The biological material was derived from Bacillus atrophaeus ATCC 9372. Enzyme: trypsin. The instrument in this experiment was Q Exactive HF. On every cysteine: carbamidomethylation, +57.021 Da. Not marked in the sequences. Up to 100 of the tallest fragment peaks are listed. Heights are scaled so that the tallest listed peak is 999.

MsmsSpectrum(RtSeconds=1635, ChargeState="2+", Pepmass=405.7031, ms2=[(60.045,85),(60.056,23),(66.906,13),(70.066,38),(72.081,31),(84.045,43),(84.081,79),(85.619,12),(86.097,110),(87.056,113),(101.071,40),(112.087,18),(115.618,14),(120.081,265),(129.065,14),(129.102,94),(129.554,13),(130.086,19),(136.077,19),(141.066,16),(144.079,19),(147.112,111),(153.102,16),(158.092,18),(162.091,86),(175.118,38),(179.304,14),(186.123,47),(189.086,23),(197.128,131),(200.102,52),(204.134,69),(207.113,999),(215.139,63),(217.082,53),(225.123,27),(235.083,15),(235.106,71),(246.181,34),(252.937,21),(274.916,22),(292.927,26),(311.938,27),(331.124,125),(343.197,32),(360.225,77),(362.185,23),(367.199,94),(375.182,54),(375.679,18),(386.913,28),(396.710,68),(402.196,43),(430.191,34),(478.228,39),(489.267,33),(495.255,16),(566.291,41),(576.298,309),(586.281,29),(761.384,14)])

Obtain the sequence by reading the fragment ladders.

Precursor record: m/z 405.7031 | charge 2+ | neutral mass 809.392 Da.

y series, read from the C-terminus, beginning at water plus a proton (19.018):
y1 147.112: +128.094 = K
y2 246.181: +99.069 = V
y3 360.225: +114.044 = N
y4 489.267: +129.042 = E
y5 576.298: +87.031 = S
Whole peptide (MH+) minus the last y ion: 234.10 = possibly A + Y, or F + S, or H + P

Result: [234.10 Da]SENVK, incomplete where a mass is shown.

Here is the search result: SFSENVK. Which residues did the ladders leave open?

SF accounts for the 234.10 gap (calc. 234.100).
Its calculated mass is 809.392 Da, and the precursor gives 809.392.

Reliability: 99%
Fragment assignments: 147.11 = y1; 246.18 = y2; 360.23 = y3; 489.27 = y4; 576.30 = y5; 362.19 = y6 2+; 235.11 = b2; 129.10 = y1-H2O; 130.09 = y1-NH3; 343.20 = y3-NH3; 60.05 = a1; 207.11 = a2; 189.09 = SE-CO internal; 217.08 = SE internal; 331.12 = SEN internal; 430.19 = SENV internal; 72.08 = Imm-V; 84.05 = Imm-E-H2O; 84.08 = Imm-K-NH3; 87.06 = Imm-N; 120.08 = Imm-F